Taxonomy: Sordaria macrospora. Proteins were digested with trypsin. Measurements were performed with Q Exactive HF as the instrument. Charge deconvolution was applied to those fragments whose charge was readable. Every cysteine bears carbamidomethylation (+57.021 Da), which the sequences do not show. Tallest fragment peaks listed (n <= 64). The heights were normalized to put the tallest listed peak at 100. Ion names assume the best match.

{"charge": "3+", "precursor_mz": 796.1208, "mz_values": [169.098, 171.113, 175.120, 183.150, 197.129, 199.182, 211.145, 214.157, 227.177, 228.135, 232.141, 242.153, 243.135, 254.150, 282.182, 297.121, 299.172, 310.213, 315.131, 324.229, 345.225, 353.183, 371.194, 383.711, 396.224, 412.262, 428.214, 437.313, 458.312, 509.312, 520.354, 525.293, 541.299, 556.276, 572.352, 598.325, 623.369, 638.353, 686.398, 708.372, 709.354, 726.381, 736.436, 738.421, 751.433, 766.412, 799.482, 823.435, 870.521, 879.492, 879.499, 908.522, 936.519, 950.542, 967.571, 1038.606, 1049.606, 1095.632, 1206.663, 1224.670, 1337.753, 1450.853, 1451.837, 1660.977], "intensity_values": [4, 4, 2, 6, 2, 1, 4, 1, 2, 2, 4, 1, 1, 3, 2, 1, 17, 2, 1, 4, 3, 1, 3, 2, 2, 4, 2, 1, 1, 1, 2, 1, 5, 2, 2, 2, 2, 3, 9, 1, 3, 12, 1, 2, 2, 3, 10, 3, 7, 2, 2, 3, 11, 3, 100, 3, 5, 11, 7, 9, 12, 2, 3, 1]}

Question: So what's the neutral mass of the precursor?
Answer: 2385.341 Da; that is (m/z − 1.00728) times 3.

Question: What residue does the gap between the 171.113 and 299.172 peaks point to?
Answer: The spacing of 128.059 matches glutamine (Q), whose residue mass is 128.059.

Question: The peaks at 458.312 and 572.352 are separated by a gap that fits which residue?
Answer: The residue mass of asparagine (N) is 114.043, which matches the gap of 114.040.

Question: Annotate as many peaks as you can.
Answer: 175.12 y1 +R, 232.14 y2 +G, 345.23 y3 +L, 458.31 y4 +L, 572.35 y5 +N, 686.40 y6 +N, 799.48 y7 +L, 870.52 y8 +A, 967.57 y9 +P, 1038.61 y10 +A, 1095.63 y11 +G, 1224.67 y12 +T(fo), 1337.75 y13 +L, 1450.85 y14 +I, 1660.98 y16 +PI, 171.11 b2 +AV, 299.17 b3 +Q, 412.26 b4 +I, 541.30 b5 +E, 598.33 b6 +G, 726.38 b7 +Q, 823.44 b8 +P, 936.52 b9 +I, 1049.61 b10 +I, 950.54 y9-NH3, 1206.66 y12-H2O, 708.37 b7-H2O, 709.35 b7-NH3, 908.52 a9, 169.10 internal AP, 183.15 internal PI-CO, 199.18 internal II-CO, 211.15 internal PI, 214.16 internal QI-CO, 227.18 internal II, 228.14 internal VQ, 242.15 internal QI, 243.14 internal IE, 282.18 internal PAL, 297.12 internal EGQ-H2O, 315.13 internal EGQ, 324.23 internal PII, 353.18 internal QIE-H2O, 371.19 internal QIE, 396.22 internal GQPI, 428.21 internal QIEG, 437.31 internal PIIL

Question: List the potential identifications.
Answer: AVQIEGQPIILT(fo)GAPALNNLLGR, fairly confident